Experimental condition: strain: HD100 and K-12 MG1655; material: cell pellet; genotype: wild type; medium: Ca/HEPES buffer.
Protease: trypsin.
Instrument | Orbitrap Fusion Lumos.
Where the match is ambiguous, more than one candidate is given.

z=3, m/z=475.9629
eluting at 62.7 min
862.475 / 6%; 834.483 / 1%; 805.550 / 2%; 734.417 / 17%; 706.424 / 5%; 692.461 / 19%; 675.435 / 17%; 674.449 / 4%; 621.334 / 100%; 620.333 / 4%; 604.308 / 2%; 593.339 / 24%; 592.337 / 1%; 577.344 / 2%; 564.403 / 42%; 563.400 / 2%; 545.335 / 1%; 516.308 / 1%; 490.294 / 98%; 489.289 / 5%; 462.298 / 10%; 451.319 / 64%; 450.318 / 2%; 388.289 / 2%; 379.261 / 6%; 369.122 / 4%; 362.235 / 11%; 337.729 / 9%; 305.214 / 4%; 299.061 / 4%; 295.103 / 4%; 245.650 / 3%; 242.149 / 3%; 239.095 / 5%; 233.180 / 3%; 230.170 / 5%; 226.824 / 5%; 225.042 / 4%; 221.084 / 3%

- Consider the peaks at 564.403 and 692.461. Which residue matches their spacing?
  The peaks are 128.058 apart, matching glutamine (Q) with residue mass 128.059.

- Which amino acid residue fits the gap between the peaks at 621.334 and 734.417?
  Gap of 113.083 observed, consistent with residue mass 113.084 for leucine or isoleucine (L/I).

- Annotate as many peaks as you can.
  451.319 (y1 +K(tmtpro)) | 564.403 (y2 +L) | 692.461 (y3 +Q) | 805.550 (y4 +I) | 362.235 (b1 +(tmtpro)-G) | 490.294 (b2 +Q) | 621.334 (b3 +M) | 734.417 (b4 +I) | 862.475 (b5 +Q) | 674.449 (y3-18) | 675.435 (y3-17) | 604.308 (b3-17) | 462.298 (a2) | 593.339 (a3) | 706.424 (a4) | 834.483 (a5) | 242.149 (internal IQ) | 305.214 (cleaved tag)

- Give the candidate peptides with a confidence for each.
  (tmtpro)-GQMIQLK(tmtpro), probability 0.99

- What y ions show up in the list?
  y1, y2, y3 and y4.

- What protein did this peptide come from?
  ABC-type Dipeptide transport protein, periplasmic (dppA, Q6MQU9), residues 202 to 208.